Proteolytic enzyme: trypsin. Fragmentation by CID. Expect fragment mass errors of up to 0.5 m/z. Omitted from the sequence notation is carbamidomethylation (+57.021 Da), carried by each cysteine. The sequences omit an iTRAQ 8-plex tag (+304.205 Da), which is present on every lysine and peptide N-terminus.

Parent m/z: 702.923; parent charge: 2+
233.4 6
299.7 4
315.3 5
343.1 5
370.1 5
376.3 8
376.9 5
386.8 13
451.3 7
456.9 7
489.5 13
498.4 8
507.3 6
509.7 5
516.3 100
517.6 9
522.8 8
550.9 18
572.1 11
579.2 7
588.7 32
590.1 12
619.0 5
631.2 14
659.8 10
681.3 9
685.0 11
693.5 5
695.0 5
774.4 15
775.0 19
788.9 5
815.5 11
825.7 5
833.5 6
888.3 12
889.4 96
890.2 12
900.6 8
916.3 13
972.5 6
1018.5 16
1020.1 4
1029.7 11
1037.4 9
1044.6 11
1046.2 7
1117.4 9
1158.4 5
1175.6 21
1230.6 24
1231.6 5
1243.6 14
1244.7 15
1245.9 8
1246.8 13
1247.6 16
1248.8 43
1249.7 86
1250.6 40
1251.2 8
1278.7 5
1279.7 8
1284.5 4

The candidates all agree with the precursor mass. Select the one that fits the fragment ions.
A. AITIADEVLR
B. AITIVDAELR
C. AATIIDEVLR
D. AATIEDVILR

Option A. Matches among the b and y ions: 14 for A, 8 for B, 10 for C and 4 for D.

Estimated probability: 99%
Assigned peaks: {"y3-NH3": 370.1, "b1": 376.3, "y4": 516.3, "b3-H2O": 572.1, "b3": 590.1, "y5": 631.2, "b5": 774.4, "y7": 815.5, "b6": 889.4, "b6 isotope": 890.2, "y8": 916.3, "b7": 1018.5, "y9": 1029.7, "b8": 1117.4, "b9": 1230.6, "b9 isotope": 1231.6}